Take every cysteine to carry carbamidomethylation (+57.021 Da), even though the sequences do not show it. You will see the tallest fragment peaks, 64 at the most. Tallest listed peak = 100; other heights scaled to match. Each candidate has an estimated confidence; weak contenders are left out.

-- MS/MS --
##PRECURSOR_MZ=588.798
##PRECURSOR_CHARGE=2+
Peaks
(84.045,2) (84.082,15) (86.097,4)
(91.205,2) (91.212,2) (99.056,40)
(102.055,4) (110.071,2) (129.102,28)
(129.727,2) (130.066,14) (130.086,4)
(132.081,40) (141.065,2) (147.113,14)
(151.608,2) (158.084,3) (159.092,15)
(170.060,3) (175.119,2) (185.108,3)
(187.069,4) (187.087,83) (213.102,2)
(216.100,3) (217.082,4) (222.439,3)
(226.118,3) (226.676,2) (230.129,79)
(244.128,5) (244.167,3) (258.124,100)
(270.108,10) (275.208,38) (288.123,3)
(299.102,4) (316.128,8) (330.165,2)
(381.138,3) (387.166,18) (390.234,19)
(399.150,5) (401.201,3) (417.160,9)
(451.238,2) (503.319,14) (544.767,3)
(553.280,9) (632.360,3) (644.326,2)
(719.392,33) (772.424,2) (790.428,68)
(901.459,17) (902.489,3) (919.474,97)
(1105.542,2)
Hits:
1. AWEASEIDKK: 99%
Modifications: none
Elemental formula: C52H81N13O18
Theoretical neutral mass: 1175.5823 Da
Explained intensity: 71%
Cleavages seen: 9 of 9
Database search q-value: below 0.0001
Observed mass: 1175.581 Da
Order not fixed by the main ion series: none
Peak identities: 147.11 is y1+ | 275.21 is y2+ | 390.23 is y3+ | 503.32 is y4+ | 632.36 is y5+ | 719.39 is y6+ | 790.43 is y7+ | 919.47 is y8+ | 1105.54 is y9+ | 553.28 is y9++ | 258.12 is b2+ | 387.17 is b3+ | 129.10 is y1-H2O+ | 130.09 is y1-NH3+ | 772.42 is y7-H2O+ | 901.46 is y8-H2O+ | 451.24 is y8-H2O++ | 544.77 is y9-NH3++ | 230.13 is a2+ | 217.08 is int. SE | 244.13 is int. DK | 316.13 is int. WE | 330.17 is int. SEI | 401.20 is int. ASEI | 417.16 is int. EASE | 84.05 is imm(E-H2O) | 84.08 is imm(K-NH3) | 86.10 is imm(L/I) | 102.06 is imm(E) | 159.09 is imm(W)

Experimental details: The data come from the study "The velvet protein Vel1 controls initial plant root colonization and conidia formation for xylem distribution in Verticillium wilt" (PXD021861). The sample was sourced from Verticillium dahliae JR2. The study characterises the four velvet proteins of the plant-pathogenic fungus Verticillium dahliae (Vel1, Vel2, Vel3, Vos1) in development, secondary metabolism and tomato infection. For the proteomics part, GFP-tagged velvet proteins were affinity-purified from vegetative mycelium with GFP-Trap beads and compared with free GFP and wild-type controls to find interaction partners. The sample: strain: JR2; material: mycelium; medium: potato dextrose medium; time: 72 h growth; extract: GFP-Trap affinity pull-down. Cleaved with trypsin. The mass spectrometer was Q Exactive HF. Processing: isotope clusters collapsed and converted to charge 1; other peaks left as measured.